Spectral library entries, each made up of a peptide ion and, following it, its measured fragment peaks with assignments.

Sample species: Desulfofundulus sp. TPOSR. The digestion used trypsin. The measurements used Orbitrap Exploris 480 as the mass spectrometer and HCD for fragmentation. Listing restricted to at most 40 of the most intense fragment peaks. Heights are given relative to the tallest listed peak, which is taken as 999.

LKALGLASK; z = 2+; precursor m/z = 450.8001
129.103:999 y1-H2O
147.113:45 y1
157.135:32 AL-CO internal
175.120:25
185.129:38 AL internal
197.129:20
197.166:19
216.135:20 y2-H2O
225.160:30 b2-NH3
228.135:43
234.145:74 y2
242.151:47 ALG internal
242.187:97 b2
303.214:16
305.183:73 y3
313.225:47 b3
327.240:26
341.220:31
355.234:28 ALGL internal
360.200:24
385.744:72 y8-NH3²⁺
394.257:244 y8²⁺
398.275:23
416.300:25
418.266:23 y4
441.284:44
441.780:75
475.224:22
475.294:146 y5
497.321:52
529.384:22
588.382:144
589.375:43
611.407:16
641.401:41 y7-H2O
644.389:21
658.431:38
659.411:893 y7
717.355:48
787.508:97 y8
Est. probability: 99%

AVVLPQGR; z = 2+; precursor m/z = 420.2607
110.071:23
120.081:46
129.103:115
141.102:30
143.118:460 a2
158.093:44 y1-NH3
171.113:436 b2
172.072:40
175.120:363 y1
185.166:124 VL-CO internal
197.166:26
213.161:44 VL internal
218.098:62
225.160:75
226.121:55 PQ internal
229.131:198 y4²⁺
246.092:65
270.182:267 b3
285.672:27 y5²⁺
289.134:43
306.161:23
340.162:44
352.163:23
371.241:38
385.165:80
386.152:56
392.209:89
397.180:84
402.195:32
403.177:345
439.240:26 y4-H2O
440.222:76 y4-NH3
443.304:42
455.304:77
457.254:999 y4
457.337:28
570.339:408 y5
597.339:237
669.407:746 y6
712.364:39
Est. probability: 99%

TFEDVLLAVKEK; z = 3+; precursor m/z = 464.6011
101.072:97
120.081:354 immonium F
129.103:356 y1-H2O
137.729:83
159.233:82
175.119:89
221.130:999 a2
245.079:177 ED internal
249.124:246 b2
259.140:85
274.057:75
344.145:150 EDV internal
404.251:276 y3
429.185:76
442.783:103
493.188:105 b4
503.321:220 y4
572.335:213 y10²⁺
574.260:82 b5-H2O
574.360:567 y5
687.320:88
687.446:498 y6
800.527:316 y7
900.608:118
1014.621:110 y9
1400.133:74
Est. probability: 99%